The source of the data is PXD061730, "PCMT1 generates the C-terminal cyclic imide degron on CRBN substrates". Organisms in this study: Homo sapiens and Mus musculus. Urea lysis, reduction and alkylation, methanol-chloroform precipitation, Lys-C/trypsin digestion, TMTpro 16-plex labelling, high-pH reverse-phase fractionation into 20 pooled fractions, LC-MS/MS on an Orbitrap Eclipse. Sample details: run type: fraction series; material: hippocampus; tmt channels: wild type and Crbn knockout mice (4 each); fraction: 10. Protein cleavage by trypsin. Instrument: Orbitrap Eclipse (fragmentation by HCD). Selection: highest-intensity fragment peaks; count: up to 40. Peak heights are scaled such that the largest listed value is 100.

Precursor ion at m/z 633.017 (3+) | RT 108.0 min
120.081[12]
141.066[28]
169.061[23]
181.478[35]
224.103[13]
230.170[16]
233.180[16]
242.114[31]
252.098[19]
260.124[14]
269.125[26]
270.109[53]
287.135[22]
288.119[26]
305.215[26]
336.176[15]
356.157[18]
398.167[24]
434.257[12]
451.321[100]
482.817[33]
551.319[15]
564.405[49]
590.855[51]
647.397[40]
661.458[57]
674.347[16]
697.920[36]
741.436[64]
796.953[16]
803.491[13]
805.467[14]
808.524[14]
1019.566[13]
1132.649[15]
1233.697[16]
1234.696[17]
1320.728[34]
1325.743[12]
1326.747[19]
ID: [Acetyl]-SGTQSTITDRFPLK[TMTpro] (prob. 0.99)
Modifications: acetylation on the N-terminus and a TMTpro tag on K14
Molecular formula: C77[13C]7H138N20[15N]2O27
Matched intensity: 65%
Observed mass: 1896.029 Da
Residues whose order the peaks leave open: S1-T3, T8-D9
Peak identities: 120.081 F immonium; 169.061 b2-H2O; 260.124 a3; 269.125 internal-GTQ-H2O; 270.109 b3-H2O; 287.135 internal-GTQ; 288.119 b3; 305.215 tag ion; 398.167 b4-H2O; 451.321 y1; 482.817 y5^2; 564.405 y2; 590.855 y7^2; 647.397 y8^2; 661.458 y3; 697.920 y9^2; 741.436 y10^2; 796.953 y11-NH3^2; 805.467 y11^2; 808.524 y4